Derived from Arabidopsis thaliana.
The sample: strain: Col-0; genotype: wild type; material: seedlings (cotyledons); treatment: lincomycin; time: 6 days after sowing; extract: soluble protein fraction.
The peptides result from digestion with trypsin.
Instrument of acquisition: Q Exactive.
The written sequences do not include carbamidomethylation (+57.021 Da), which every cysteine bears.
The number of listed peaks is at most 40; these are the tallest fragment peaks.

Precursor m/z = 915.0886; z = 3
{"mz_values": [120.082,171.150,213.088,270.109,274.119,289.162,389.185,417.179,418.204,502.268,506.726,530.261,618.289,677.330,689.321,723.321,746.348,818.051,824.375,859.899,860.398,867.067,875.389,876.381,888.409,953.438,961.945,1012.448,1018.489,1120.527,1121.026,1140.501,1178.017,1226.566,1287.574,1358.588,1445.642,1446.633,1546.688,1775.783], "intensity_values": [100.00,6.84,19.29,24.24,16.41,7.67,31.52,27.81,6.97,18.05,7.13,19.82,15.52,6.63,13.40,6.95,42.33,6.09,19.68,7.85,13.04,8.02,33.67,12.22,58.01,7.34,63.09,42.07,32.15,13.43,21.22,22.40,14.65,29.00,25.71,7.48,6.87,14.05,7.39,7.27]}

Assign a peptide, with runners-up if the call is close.
GSFPDGFLFGATTSAFQHEGAAEEGGR
Match probability: 0.99

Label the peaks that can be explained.
120.082 immonium F | 213.088 int PD | 270.109 int PDG | 274.119 b3-H2O+ | 289.162 y3+ | 389.185 b4+ | 417.179 int FPDG | 418.204 y4+ | 506.726 y10++ | 530.261 int PDGFL | 618.289 y6+ | 677.330 int PDGFLF | 689.321 y7+ | 723.321 y14++ | 746.348 y8+ | 818.051 y24+++ | 824.375 y16++ | 859.899 y17++ | 860.398 y17++ iso1 | 867.067 y25+++ | 875.389 y9+ | 888.409 y18++ | 953.438 y19-NH3++ | 961.945 y19++ | 1012.448 y10+ | 1018.489 y20++ | 1120.527 y22++ | 1121.026 y22++ iso1 | 1140.501 y11+ | 1178.017 y23++ | 1226.566 y24++ | 1287.574 y12+ | 1358.588 y13+ | 1445.642 y14+ | 1546.688 y15+ | 1775.783 y18+